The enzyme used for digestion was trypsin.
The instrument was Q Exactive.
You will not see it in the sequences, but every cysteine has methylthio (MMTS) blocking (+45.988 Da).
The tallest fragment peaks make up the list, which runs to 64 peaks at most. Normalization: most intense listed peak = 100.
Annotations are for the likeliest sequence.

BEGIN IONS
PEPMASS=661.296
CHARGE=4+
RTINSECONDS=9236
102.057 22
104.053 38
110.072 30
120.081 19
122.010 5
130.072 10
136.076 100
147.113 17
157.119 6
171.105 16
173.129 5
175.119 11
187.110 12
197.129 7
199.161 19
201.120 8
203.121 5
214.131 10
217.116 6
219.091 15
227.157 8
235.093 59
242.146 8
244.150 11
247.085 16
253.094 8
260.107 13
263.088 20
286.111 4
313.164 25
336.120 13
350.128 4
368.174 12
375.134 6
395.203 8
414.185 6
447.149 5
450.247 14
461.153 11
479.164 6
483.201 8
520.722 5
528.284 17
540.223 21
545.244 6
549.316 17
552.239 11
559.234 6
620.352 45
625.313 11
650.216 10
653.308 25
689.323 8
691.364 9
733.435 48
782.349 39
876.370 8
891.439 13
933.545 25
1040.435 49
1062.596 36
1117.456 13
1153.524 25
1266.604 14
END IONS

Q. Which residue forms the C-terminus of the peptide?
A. K, that is, lysine.

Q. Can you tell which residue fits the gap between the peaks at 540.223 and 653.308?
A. A gap of 113.085 fits leucine or isoleucine (L/I), residue mass 113.084.

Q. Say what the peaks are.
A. 147.113 = y1 +K | 691.364 = y5 | 891.439 = y7 +EA | 1040.435 = y8 +C | 520.722 = y8++ | 1153.524 = y9 +I | 1266.604 = y10 +L | 368.174 = b3 +MVH | 483.201 = b4 +N(deam) | 540.223 = b5 +G | 653.308 = b6 +I | 782.349 = b7 +E | 1117.456 = b10 +YGD | 559.234 = b10++ | 876.370 = b15++ | 689.323 = y11-NH3++ | 203.121 = a2 | 625.313 = a6 | 235.093 = int. IC-CO | 253.094 = int. HN(deam) | 260.107 = int. MQ | 263.088 = int. IC | 336.120 = int. YGD | 375.134 = int. DMQ | 104.053 = imm. M | 110.072 = imm. H | 136.076 = imm. Y

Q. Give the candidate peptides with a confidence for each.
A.
- MVHN(deam)GIEYGDMQLICEAYHLMK (prob. 98%)